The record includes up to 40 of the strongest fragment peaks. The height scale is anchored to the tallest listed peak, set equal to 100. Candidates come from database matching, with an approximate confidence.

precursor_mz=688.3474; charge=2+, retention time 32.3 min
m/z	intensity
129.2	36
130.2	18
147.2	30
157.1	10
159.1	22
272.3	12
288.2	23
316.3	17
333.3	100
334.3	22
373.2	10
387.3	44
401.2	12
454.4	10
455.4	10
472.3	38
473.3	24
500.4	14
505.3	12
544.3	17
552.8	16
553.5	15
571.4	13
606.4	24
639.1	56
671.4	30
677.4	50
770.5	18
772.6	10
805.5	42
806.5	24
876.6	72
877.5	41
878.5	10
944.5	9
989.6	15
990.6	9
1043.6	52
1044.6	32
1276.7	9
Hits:
* VGDDIAKATGDWK (confidence 99%)
Monoisotopic mass: 1374.6779 Da
Precursor error: +1.7 ppm
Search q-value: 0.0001
Source protein: Large ribosomal subunit protein uL11 (RPL12, P30050)
Position in protein: 42-54
Protein's organism: Homo sapiens
Measured neutral mass: 1374.680 Da
Stretches of unproven order: G10-D11
Peak identities: 147.2 (y1 +K) | 333.3 (y2 +W) | 505.3 (y4 +GD) | 606.4 (y5 +T) | 677.4 (y6 +A) | 805.5 (y7 +K) | 876.6 (y8 +A) | 989.6 (y9 +I) | 552.8 (y10²⁺ +D) | 1276.7 (y12 +GD) | 639.1 (y12²⁺) | 157.1 (b2 +VG) | 272.3 (b3 +D) | 387.3 (b4 +D) | 500.4 (b5 +I) | 571.4 (b6 +A) | 770.5 (b8 +KA) | 1043.6 (b11 +TGD) | 316.3 (y2-NH3) | 129.2 (a2) | 472.3 (a5) | 159.1 (W immonium) | 806.5 (y7 iso1) | 877.5 (y8 iso1) | 990.6 (y9 iso1) | 1044.6 (b11 iso1)

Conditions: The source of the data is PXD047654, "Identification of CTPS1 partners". The sample was sourced from Homo sapiens. Sample details: strain: HEK293T; material: cells; extract: GFP-Trap immunoprecipitate, on-bead tryptic digest. Protease: trypsin. Run on Orbitrap Fusion, fragmented with HCD. MS2 resolution: low (0.5 m/z tolerance).